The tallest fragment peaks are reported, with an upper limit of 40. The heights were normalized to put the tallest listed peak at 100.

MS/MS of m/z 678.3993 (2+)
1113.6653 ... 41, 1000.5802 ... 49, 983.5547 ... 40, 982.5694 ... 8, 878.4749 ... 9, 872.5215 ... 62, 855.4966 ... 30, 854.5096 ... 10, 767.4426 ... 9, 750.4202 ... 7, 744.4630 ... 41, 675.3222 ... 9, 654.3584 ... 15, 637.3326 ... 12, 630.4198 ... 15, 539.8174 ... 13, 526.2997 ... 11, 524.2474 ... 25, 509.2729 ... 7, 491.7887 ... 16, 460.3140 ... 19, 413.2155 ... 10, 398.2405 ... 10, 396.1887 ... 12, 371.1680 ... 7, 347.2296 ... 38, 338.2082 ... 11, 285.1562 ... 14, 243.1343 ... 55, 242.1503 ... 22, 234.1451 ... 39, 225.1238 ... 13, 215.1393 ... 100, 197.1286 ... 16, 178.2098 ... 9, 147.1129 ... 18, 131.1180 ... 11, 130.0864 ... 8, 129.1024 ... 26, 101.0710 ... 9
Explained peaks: 147.1129 = y1 +K | 234.1451 = y2 +S | 347.2296 = y3 +L | 460.3140 = y4 +I | 630.4198 = y5 +K[Acetyl] | 744.4630 = y6 +N | 872.5215 = y7 +Q | 1000.5802 = y8 +Q | 1113.6653 = y9 +L | 243.1343 = b2 +EI | 129.1024 = y1-H2O | 130.0864 = y1-NH3 | 854.5096 = y7-H2O | 855.4966 = y7-NH3 | 982.5694 = y8-H2O | 983.5547 = y8-NH3 | 491.7887 = y8-H2O^2 | 225.1238 = b2-H2O | 338.2082 = b3-H2O | 878.4749 = b7-H2O | 215.1393 = a2 | 242.1503 = int. LQ | 285.1562 = int. NK[Acetyl] | 371.1680 = int. QQN | 398.2405 = int. NK[Acetyl]I | 413.2155 = int. QNK[Acetyl] | 526.2997 = int. QNK[Acetyl]I | 101.0710 = imm Q
Proposed peptide: EILQQNK[Acetyl]ILSK - 99%
Modified residues: acetylation on K7; Precursor error: +1.5 ppm; Backbone bonds with an ion: 9 of 10; Order not shown by the fragments: E1-I2

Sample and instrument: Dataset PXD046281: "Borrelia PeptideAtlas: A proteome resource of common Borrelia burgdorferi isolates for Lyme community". Organism: Borreliella burgdorferi. Sample details: run type: fraction series; strain: B31-5A4; extract: total proteome, high pH reversed-phase fractionation; fraction: fraction 3.